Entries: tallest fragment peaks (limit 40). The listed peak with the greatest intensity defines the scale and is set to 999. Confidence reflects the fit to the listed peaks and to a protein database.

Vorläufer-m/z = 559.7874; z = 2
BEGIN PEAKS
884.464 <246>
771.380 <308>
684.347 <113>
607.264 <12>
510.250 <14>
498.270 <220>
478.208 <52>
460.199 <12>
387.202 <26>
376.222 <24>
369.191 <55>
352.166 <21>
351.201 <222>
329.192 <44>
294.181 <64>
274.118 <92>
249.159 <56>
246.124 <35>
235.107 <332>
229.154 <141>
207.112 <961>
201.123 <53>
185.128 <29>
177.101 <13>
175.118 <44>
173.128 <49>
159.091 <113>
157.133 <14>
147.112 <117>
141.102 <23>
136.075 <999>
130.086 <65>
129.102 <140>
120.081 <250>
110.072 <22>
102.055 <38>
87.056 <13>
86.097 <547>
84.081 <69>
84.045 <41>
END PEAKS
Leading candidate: AYLSWFGFK
Chance of being right: 99%
Formula: C58H75N11O12; Error: +0.5 ppm; Bonds covered: 7 of 8; Protein match: ABC transporter domain-containing protein (PHATRDRAFT_41857, B7FUW2); Location: 418-426; Taxon: Phaeodactylum tricornutum
Fragment assignments:
m/z 84.081: immonium K-NH3
m/z 86.097: immonium L/I
m/z 120.081: immonium F
m/z 129.102: y1-H2O
m/z 130.086: y1-NH3
m/z 136.075: immonium Y
m/z 147.112: y1
m/z 159.091: immonium W
m/z 173.128: internal LS-CO
m/z 201.123: internal LS
m/z 207.112: a2
m/z 235.107: b2
m/z 246.124: internal SW-CO
m/z 274.118: internal SW
m/z 294.181: y2
m/z 351.201: y3
m/z 352.166: internal FGF
m/z 369.191: internal LSW-H2O
m/z 387.202: internal LSW
m/z 478.208: internal SWFG
m/z 498.270: y4
m/z 684.347: y5
m/z 771.380: y6
m/z 884.464: y7

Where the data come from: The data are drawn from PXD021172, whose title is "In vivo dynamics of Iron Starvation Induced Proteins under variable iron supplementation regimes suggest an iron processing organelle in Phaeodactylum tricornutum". The sample was prepared from Phaeodactylum tricornutum. The sample: material: cells. The protease here was trypsin. Instrument of acquisition: Q Exactive Plus.